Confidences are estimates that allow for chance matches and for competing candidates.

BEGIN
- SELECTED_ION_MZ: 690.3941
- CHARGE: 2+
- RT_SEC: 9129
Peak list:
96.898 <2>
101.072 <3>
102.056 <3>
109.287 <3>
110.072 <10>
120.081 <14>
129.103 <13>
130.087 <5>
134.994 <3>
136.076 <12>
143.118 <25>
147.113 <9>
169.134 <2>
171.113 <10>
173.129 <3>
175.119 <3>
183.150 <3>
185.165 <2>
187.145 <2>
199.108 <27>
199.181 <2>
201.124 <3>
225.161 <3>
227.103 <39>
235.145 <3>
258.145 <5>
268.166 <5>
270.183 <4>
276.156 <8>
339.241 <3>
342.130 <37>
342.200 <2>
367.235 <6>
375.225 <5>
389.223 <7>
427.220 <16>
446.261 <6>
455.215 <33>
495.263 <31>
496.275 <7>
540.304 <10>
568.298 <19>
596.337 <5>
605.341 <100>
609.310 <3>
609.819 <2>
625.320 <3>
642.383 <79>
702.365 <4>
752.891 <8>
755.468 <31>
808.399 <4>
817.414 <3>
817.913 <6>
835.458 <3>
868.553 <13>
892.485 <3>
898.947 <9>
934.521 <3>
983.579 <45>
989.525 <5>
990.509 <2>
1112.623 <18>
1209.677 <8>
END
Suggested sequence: GIPEDIIPVAVEK
Conf.: 99%
Could also be: none
Formula: C63H106N14O20 | Monoisotopic mass: 1378.7708 Da | Precursor error: +2.1 ppm | Backbone bonds with an ion: 11 of 12 | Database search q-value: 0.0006 | From protein: Carboxylesterase 1F (Ces1f, Q91WU0) | Location: 388-400 | Organism: Mus musculus | Measured neutral mass: 1378.774 Da | Specificity: one end was not made by the enzyme
Interpreted peaks:
605.341	y11(2+)
642.383	y6
983.579	y9
227.103	PE internal
342.130	PED internal
455.215	IPED internal
755.468	y7
199.108	PE-CO internal
143.118	a2
568.298	PEDII internal
1112.623	y10
868.553	y8
129.103	y1-H2O
171.113	b2
147.113	y1
1209.677	y11
276.156	y2
496.275	PVAVE internal
446.261	y4
367.235	PVAV internal
130.087	y1-NH3
258.145	y2-H2O
375.225	y3
268.166	b3
596.337	y11-H2O(2+)
270.183	VAV internal
835.458	b8
625.320	b6
934.521	b9
102.056	imm(E)
342.200	DII internal

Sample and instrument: Material from Mus musculus was analysed. Digestion: trypsin. Precursors were fragmented using HCD; instrument: Q Exactive.